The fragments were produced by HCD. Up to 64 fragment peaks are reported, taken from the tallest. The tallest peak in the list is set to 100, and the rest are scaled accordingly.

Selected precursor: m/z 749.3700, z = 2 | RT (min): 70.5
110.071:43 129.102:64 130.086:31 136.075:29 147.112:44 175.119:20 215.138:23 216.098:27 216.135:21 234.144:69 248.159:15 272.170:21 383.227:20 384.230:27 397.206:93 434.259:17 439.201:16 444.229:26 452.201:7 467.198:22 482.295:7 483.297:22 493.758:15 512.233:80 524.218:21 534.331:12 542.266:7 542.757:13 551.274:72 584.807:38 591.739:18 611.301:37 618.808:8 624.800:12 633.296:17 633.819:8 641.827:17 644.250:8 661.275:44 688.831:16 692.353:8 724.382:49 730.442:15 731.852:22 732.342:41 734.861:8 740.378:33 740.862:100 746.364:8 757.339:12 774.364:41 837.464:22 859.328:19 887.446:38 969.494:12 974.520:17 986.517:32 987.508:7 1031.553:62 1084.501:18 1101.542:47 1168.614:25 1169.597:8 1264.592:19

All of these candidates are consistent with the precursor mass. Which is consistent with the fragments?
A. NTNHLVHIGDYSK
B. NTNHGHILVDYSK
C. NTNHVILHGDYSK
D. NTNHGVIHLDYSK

Chosen: B (NTNHGHILVDYSK).

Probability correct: 0.99
Annotation: 110.071 (imm. H) | 129.102 (y1-H2O) | 130.086 (y1-NH3) | 136.075 (imm. Y) | 147.112 (y1) | 216.098 (b2) | 216.135 (y2-H2O) | 234.144 (y2) | 397.206 (y3) | 439.201 (a4) | 444.229 (b8(2+)) | 467.198 (b4) | 493.758 (b9(2+)) | 512.233 (y4) | 524.218 (b5) | 542.266 (b10-H2O(2+)) | 542.757 (b10-NH3(2+)) | 551.274 (b10(2+)) | 584.807 (y10(2+)) | 611.301 (y5) | 641.827 (y11(2+)) | 644.250 (b6-NH3) | 661.275 (b6) | 692.353 (y12(2+)) | 724.382 (y6) | 740.378 (parent-H2O(2+)) | 740.862 (parent-NH3(2+)) | 746.364 (a7) | 757.339 (b7-NH3) | 774.364 (b7) | 837.464 (y7) | 887.446 (b8) | 969.494 (b9-NH3) | 974.520 (y8) | 986.517 (b9) | 1031.553 (y9) | 1084.501 (b10-NH3) | 1101.542 (b10) | 1168.614 (y10) | 1264.592 (b11)